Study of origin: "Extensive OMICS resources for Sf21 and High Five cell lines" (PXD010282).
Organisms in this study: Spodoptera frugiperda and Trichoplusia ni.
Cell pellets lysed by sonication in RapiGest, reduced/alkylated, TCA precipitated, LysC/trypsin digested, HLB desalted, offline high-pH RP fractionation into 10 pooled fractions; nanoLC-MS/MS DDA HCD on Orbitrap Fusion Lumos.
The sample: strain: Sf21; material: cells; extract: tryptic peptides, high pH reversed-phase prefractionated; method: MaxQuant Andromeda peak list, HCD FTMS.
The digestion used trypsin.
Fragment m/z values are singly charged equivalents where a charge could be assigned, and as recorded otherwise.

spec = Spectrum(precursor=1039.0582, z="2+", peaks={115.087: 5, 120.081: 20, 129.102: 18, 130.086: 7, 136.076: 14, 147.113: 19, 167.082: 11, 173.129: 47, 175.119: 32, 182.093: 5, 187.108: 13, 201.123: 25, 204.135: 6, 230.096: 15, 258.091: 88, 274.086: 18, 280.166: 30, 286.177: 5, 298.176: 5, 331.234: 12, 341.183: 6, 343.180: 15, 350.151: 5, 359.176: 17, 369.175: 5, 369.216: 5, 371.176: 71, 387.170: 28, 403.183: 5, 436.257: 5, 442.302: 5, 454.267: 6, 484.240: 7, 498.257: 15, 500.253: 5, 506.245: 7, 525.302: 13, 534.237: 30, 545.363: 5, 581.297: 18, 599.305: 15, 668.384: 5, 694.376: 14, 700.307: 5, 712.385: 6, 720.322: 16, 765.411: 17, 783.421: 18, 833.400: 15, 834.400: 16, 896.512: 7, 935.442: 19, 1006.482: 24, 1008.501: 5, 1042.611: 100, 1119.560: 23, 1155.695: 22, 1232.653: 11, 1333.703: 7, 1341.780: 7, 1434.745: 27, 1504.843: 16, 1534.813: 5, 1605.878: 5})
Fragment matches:
129.102  y1-H2O
130.086  y1-NH3
136.076  Imm-Y
147.113  y1
331.234  y3
545.363  y5
1042.611  y10
1155.695  y11
1341.780  y12
1504.843  y13
ID: TTPC[Carbamidomethyl]IYWLPLSAETIAIK - 0.90
PTMs: carbamidomethylation on C4; Monoisotopic mass: 2076.0966 Da; Bonds covered: 7 of 17; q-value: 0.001; Observed mass: 2076.102 Da; Residues the ladder does not order: T1-I5, P9-E13, T14-I15, A16-I17